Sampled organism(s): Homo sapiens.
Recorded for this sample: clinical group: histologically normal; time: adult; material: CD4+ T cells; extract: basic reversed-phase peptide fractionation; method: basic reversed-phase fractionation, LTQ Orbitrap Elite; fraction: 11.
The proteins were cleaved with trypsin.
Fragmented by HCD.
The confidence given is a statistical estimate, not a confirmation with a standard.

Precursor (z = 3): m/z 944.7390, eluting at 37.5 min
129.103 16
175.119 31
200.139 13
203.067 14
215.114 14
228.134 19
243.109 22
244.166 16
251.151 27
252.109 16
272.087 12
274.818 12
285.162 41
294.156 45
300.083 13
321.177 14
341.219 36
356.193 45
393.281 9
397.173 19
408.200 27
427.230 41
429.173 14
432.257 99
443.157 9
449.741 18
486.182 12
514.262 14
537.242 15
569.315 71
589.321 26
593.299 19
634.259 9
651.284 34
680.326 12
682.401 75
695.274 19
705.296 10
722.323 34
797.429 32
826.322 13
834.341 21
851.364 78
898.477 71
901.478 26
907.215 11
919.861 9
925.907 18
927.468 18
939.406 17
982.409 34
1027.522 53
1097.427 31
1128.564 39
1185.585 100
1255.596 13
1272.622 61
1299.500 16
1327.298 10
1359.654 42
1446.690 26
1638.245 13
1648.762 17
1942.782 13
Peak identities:
175.119  y1
432.257  y4
569.315  y5
285.162  y5^2
682.401  y6
797.429  y7
898.477  y8
449.741  y8^2
1027.522  y9
514.262  y9^2
1128.564  y10
1185.585  y11
593.299  y11^2
1272.622  y12
1359.654  y13
680.326  y13^2
1446.690  y14
1648.762  y16
925.907  y18^2
294.156  b2
408.200  b3
537.242  b4
651.284  b5
722.323  b6
851.364  b7
982.409  b8
1097.427  b9
1299.500  b11
1255.596  y12-17
634.259  b5-17
705.296  b6-17
834.341  b7-17
129.103  a1
203.067  internal DS
251.151  internal LH
252.109  internal HN
429.173  internal NENA
Peptide candidates:
1) [+43.0058]-LHNENAEMDSDSSSSGTETDLHGSLR, 99%
Formula: C110H174N36O50S
Precursor error: +1.8 ppm
Cleavages seen: 22 of 25
Precursor neutral mass: 2831.195 Da
Order not shown by the fragments: L1-H2, G23-L25